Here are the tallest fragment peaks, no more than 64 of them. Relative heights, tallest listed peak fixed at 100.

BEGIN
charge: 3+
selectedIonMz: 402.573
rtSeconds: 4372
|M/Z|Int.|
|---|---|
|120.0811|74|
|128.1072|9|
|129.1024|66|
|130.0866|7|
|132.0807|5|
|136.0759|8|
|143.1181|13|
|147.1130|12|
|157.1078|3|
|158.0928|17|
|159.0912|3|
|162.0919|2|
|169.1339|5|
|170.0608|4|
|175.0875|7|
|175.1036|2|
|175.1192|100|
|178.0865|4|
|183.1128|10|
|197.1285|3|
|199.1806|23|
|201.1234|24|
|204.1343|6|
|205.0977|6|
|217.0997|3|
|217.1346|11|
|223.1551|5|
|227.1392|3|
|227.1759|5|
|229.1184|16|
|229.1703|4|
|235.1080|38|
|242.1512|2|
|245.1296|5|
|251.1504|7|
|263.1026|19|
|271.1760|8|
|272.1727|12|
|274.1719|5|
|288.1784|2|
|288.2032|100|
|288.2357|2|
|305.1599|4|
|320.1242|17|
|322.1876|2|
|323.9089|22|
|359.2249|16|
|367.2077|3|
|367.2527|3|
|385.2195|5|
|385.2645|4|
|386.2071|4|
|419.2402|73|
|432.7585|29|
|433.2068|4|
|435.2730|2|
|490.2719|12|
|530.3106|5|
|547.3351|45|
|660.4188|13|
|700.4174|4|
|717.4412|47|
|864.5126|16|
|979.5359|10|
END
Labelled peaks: 175.1192 y1 +R; 322.1876 y2 +F; 419.2402 y3 +P; 547.3351 y4 +K; 274.1719 y4++; 660.4188 y5 +I; 717.4412 y6 +G; 359.2249 y6++; 864.5126 y7 +F; 432.7585 y7++; 979.5359 y8 +D; 490.2719 y8++; 227.1759 b2 +IL; 157.1078 y1-H2O; 158.0928 y1-NH3; 305.1599 y2-NH3; 530.3106 y4-NH3; 700.4174 y6-NH3; 199.1806 a2; 201.1234 int(LD-CO); 205.0977 int(FG); 217.1346 int(PF-CO); 229.1184 int(LD); 235.1080 int(DF-CO); 245.1296 int(PF); 263.1026 int(DF); 320.1242 int(DFG); 433.2068 int(LDFG); 120.0811 imm F
First choice: ILDFGIKPFR, very high
PTMs: none
Formula: C59H92N14O13
Calculated mass: 1204.6968 Da
Matched intensity: 64%
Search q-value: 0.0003
Protein: Bleomycin resistance protein (TDE_1774, Q73LT8)
Neutral mass: 1204.697 Da

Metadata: The sample under study is from Treponema denticola ATCC 35405. Sample conditions: strain: ATCC 35405. The digest was prepared with trypsin. Instrument: Q Exactive; fragmentation: HCD.